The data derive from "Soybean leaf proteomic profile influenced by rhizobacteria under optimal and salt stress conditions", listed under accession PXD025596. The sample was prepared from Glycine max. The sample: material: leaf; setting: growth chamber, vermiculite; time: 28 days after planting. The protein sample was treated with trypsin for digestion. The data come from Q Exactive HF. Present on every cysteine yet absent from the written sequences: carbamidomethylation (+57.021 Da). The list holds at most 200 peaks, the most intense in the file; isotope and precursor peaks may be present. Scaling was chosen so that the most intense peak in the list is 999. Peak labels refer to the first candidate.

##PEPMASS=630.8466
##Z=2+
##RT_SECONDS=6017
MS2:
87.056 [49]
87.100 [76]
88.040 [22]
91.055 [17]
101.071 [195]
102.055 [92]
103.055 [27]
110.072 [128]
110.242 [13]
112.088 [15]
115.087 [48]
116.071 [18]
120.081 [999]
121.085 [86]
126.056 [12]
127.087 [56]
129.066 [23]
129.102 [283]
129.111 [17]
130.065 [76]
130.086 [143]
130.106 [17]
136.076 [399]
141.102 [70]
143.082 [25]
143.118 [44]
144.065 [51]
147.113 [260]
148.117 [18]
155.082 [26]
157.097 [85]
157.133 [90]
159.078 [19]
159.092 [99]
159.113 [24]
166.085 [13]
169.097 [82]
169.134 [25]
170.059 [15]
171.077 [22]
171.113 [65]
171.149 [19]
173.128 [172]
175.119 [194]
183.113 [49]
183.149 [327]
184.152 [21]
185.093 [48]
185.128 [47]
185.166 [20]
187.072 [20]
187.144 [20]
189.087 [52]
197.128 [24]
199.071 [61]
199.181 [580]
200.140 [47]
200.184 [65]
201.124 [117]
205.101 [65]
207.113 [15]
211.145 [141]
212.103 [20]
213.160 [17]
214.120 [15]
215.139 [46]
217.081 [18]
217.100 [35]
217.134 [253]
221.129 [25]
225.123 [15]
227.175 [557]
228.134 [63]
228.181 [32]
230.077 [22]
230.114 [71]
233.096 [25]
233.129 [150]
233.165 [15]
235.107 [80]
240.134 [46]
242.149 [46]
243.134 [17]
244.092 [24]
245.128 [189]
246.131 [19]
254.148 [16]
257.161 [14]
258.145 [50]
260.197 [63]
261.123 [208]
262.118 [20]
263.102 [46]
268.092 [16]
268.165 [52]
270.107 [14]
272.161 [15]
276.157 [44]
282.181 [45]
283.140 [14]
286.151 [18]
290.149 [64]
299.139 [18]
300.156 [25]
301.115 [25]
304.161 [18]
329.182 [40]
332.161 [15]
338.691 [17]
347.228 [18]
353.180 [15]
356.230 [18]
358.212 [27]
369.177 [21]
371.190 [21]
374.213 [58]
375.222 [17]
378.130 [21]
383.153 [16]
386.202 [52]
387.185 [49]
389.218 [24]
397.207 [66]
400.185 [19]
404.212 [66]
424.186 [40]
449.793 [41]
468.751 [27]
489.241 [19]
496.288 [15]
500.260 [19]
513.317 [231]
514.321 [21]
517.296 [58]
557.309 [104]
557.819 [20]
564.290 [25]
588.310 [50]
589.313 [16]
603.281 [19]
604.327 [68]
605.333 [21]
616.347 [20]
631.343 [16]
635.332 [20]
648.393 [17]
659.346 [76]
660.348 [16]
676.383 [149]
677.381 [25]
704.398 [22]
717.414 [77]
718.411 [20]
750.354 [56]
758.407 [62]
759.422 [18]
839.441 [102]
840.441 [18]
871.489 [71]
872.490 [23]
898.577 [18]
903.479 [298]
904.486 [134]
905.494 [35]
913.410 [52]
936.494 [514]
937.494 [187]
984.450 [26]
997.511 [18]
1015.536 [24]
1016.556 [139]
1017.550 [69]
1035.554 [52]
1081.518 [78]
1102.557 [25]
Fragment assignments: 147.113 (y1 +K), 276.157 (y2 +E), 404.212 (y3 +Q), 517.296 (y4 +L), 604.327 (y5 +S), 717.414 (y6 +L), 903.479 (y8 +GE), 1016.556 (y9 +L), 557.309 (y10(2+) +P), 245.128 (b2 +FP), 358.212 (b3 +L), 129.102 (y1-H2O), 130.086 (y1-NH3), 258.145 (y2-H2O), 386.202 (y3-H2O), 387.185 (y3-NH3), 217.134 (a2), 268.165 (int PLG), 300.156 (int LGE), 329.182 (int SLQ), 353.180 (int LQE-H2O), 371.190 (int LQE), 397.207 (int PLGE), 101.071 (immonium Q), 102.055 (immonium E), 120.081 (immonium F), 121.085 (immonium F 13C), 148.117 (y1 13C), 246.131 (b2 13C), 605.333 (y5 13C), 718.411 (y6 13C), 904.486 (y8 13C), 905.494 (y8 13C2)
Putative IDs:
1) FPLGELSLQEK: 0.99
Molecular formula: C58H93N13O18
Monoisotopic mass: 1259.6762 Da
Error: +2.0 ppm
Matched intensity: 32%
Observed mass: 1259.679 Da
Order taken from the database: G4-E5